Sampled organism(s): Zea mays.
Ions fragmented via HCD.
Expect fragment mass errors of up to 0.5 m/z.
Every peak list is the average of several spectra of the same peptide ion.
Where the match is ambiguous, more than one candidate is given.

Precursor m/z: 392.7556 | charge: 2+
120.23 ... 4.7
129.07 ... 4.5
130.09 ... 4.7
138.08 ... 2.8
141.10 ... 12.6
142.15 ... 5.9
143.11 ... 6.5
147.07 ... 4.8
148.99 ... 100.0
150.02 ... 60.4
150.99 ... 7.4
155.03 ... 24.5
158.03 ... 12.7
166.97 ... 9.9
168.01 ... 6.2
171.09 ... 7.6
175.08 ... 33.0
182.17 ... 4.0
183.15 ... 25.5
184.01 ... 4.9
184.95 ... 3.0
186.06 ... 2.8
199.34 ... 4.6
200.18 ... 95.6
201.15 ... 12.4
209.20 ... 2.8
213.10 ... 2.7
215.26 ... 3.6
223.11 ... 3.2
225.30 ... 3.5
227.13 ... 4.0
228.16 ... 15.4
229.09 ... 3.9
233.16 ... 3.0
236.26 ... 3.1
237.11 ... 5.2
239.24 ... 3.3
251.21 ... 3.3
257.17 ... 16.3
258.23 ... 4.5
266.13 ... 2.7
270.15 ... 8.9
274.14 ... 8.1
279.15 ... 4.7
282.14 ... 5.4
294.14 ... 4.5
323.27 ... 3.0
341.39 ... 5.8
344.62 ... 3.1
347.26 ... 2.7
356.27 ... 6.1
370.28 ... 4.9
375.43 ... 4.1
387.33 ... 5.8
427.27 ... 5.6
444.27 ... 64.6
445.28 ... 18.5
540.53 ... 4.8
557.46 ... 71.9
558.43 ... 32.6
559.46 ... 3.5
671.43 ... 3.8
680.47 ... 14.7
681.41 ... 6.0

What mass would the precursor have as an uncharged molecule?
Mass (neutral) 783.497 Da, computed as (m/z − 1.00728) × 2.

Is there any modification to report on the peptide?
No.

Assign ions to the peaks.
200.18 (a2) | 557.46 (y5) | 444.27 (y4) | 175.08 (y1) | 558.43 (y5 M+1) | 445.28 (y4 M+1) | 257.17 (y2-NH3) | 228.16 (b2) | 158.03 (y1-NH3) | 274.14 (y2) | 387.33 (y3) | 427.27 (y4-NH3) | 323.27 (b3-H2O)

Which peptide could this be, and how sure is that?
NLLGLVR
Probability correct: 98%

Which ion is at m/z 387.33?
m/z 387.33 is assigned as y3, that is, the last 3 residues (LVR), charge 1+.

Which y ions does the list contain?
y1, y2, y3, y4 and y5.